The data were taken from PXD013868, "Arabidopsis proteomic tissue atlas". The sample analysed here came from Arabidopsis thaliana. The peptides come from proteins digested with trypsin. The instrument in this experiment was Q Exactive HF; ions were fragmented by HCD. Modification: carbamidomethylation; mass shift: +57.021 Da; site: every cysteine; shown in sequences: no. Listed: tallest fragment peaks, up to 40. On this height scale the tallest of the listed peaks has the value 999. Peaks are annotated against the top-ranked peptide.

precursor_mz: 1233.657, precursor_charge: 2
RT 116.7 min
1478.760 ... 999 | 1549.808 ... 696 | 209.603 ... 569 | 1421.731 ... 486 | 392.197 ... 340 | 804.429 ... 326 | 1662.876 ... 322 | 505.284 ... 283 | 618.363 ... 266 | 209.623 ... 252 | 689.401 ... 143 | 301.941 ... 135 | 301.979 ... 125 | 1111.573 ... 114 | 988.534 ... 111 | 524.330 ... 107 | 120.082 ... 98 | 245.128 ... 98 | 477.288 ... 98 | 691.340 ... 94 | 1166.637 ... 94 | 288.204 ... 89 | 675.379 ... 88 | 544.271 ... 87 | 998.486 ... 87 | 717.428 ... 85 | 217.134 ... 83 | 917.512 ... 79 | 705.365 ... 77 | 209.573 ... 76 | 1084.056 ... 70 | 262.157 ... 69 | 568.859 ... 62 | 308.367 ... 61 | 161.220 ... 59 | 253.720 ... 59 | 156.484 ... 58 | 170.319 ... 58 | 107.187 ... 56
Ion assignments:
mz,ion
288.204,y2 +LR
524.330,y4 +HV
998.486,y8
1111.573,y9 +I
1421.731,y12 +PNV
1478.760,y13 +G
1549.808,y14 +A
1662.876,y15 +L
544.271,b5
691.340,b6 +F
804.429,b7 +L
917.512,b8 +L
988.534,b9 +A
217.134,PF-CO internal
245.128,PF internal
392.197,PFF internal
505.284,PFFL internal
618.363,PFFLL internal
689.401,PFFLLA internal
120.082,immonium F
Assignment: VAEPFFLLAGPNVIESEEHVLR (very likely)
Mods: none
Calculated monoisotopic mass: 2465.2955 Da
Matched intensity: 70%
Bond coverage: 10 of 21
Observed mass: 2465.299 Da